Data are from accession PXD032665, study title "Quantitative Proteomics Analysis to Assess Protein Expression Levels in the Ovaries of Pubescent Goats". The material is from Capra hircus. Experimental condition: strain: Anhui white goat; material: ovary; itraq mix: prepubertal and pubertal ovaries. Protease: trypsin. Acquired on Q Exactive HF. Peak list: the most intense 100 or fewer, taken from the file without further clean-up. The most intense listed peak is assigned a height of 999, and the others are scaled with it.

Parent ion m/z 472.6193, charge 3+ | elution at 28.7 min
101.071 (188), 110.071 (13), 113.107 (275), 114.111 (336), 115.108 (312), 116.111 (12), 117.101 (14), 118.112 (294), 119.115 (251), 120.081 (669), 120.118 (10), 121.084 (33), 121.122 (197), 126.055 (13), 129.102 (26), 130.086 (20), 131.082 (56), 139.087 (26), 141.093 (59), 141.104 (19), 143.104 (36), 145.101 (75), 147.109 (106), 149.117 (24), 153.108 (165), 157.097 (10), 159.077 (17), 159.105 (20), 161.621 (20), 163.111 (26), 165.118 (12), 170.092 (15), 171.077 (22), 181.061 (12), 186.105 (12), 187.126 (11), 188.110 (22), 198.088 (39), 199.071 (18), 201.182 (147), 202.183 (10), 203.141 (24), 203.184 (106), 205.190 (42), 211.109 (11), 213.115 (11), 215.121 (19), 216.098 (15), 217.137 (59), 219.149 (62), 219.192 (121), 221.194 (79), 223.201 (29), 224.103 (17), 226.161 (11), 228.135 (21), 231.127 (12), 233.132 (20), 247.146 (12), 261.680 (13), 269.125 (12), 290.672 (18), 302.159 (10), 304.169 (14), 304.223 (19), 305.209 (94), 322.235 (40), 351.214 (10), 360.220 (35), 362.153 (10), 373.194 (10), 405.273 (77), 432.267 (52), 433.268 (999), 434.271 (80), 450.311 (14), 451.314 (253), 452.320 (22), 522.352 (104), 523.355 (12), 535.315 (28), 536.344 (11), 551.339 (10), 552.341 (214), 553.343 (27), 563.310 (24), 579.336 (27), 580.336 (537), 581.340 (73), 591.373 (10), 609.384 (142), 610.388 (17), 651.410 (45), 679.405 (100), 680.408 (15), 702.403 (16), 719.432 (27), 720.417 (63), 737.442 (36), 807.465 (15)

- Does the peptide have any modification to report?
  Yes. The peptide carries the following: an iTRAQ 8-plex tag on the N-terminus and an iTRAQ 8-plex tag on K7.

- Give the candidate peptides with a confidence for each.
  (itraq8)-QFVQSAK(itraq8)
Confidence: 0.99

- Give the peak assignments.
  imm(Q) at 101.071, reporter at 113.107, reporter at 114.111, reporter at 115.108, reporter at 116.111, reporter at 118.112, reporter at 119.115, reporter at 120.118, reporter at 121.122, internal SA-CO at 131.082, internal SA at 159.077, internal QS-H2O at 198.088, internal QS at 216.098, y1++ at 226.161, internal VQ at 228.135, y2++ at 261.680, tag ion at 305.209, y4-H2O++ at 360.220, a1 at 405.273, b1 at 433.268, b1 isotope at 434.271, y1 at 451.314, y1 isotope at 452.320, y2 at 522.352, y2 isotope at 523.355, a2 at 552.341, a2 isotope at 553.343, b2-NH3 at 563.310, b2 at 580.336, b2 isotope at 581.340, y3-H2O at 591.373, y3 at 609.384, y3 isotope at 610.388, a3 at 651.410, b3 at 679.405, b3 isotope at 680.408, y4-H2O at 719.432, y4-NH3 at 720.417, y4 at 737.442, b4 at 807.465

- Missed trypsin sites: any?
  No site was missed.